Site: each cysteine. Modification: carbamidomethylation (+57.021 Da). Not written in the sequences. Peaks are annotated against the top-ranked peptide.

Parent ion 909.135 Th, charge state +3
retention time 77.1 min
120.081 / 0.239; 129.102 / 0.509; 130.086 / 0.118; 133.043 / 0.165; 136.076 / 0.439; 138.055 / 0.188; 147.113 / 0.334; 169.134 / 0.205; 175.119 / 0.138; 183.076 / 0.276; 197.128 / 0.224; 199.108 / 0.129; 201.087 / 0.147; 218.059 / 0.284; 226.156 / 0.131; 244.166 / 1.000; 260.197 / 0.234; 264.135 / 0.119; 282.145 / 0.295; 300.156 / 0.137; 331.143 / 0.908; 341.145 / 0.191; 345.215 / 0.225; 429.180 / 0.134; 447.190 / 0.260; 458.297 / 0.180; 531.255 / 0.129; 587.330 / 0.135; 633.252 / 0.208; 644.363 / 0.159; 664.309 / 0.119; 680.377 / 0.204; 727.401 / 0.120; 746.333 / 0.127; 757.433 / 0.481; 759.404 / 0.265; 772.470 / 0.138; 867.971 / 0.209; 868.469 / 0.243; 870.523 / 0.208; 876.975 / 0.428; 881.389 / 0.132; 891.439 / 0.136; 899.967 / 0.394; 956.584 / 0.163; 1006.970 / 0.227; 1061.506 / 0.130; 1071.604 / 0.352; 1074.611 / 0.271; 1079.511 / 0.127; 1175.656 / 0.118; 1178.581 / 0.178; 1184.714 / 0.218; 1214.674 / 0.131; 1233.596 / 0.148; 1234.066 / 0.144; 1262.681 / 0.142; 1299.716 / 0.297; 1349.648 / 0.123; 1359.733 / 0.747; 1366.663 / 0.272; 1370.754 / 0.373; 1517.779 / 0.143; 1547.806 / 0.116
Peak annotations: [(120.08, "immonium F"), (136.08, "immonium Y"), (175.12, "y1"), (531.26, "b11-H2O 2+"), (587.33, "y5"), (664.31, "b6"), (680.38, "y13 2+"), (757.43, "y7"), (870.52, "y8"), (1061.51, "b11-H2O"), (1074.61, "y10"), (1079.51, "b11"), (1175.66, "y11"), (1178.58, "b12"), (1262.68, "y12"), (1349.65, "b14-NH3"), (1359.73, "y13"), (1366.66, "b14"), (1547.81, "y15")]
What it could be:
#1 YTAGRDGISASVSTPSTGFLGLQLNGR, 0.90
Explained intensity: 28%; Bonds covered: 11 of 26; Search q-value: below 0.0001; Residues the ladder does not order: Y1-D6, G7-S11, S13-T14, G18-F19, G21-L22, Q23-G26

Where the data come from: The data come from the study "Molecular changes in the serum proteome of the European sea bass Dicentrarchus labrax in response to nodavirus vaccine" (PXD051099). The specimen is from Dicentrarchus labrax. Sample details: material: blood serum. Protease for the digest: trypsin. The data come from Orbitrap Exploris 480.